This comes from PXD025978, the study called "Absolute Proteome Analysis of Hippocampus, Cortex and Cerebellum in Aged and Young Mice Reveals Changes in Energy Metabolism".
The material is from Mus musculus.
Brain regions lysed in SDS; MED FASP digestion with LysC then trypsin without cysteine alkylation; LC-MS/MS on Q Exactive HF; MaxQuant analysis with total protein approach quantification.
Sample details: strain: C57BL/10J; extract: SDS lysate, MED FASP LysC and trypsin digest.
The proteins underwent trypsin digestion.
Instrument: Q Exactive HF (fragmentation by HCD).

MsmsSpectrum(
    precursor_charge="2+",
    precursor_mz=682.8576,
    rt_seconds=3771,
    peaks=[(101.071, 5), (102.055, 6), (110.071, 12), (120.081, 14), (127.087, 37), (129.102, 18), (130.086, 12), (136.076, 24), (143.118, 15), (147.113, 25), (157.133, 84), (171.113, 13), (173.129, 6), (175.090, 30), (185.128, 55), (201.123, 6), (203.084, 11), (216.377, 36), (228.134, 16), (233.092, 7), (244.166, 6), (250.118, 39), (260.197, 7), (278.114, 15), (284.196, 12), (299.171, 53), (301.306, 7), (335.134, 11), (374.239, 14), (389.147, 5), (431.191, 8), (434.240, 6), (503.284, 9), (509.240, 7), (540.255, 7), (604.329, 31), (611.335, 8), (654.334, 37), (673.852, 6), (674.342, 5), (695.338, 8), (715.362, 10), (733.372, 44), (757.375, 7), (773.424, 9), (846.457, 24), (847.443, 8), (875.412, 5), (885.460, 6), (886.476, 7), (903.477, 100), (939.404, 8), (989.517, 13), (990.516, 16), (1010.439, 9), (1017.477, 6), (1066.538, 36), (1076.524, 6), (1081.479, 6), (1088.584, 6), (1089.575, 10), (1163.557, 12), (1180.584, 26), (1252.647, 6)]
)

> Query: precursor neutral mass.
1363.701 Da, from (m/z − 1.00728) × 2.

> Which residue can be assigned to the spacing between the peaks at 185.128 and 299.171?
Gap 114.043: asparagine (N), residue mass 114.043.

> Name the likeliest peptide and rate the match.
ALNYGLETENLK (very strong)

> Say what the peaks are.
102.055 (immonium E), 129.102 (y1-H2O), 130.086 (y1-NH3), 136.076 (immonium Y), 143.118 (int GL-CO), 147.113 (y1), 157.133 (a2), 171.113 (int GL), 185.128 (b2), 228.134 (int LN), 250.118 (int NY-CO), 260.197 (y2), 278.114 (int NY), 299.171 (b3), 335.134 (int NYG), 374.239 (y3), 503.284 (y4), 604.329 (y5), 673.852 (prec-H2O^2), 674.342 (prec-NH3^2), 715.362 (y6-H2O), 733.372 (y6), 846.457 (y7), 885.460 (y8-H2O), 903.477 (y8), 1066.538 (y9), 1163.557 (y10-NH3), 1180.584 (y10)

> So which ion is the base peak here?
The peak at m/z 903.477 is assigned to y8, which represents the last 8 residues (GLETENLK), charge 1+.

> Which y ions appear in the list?
y1, y2, y3, y4, y5, y6, y7, y8, y9 and y10.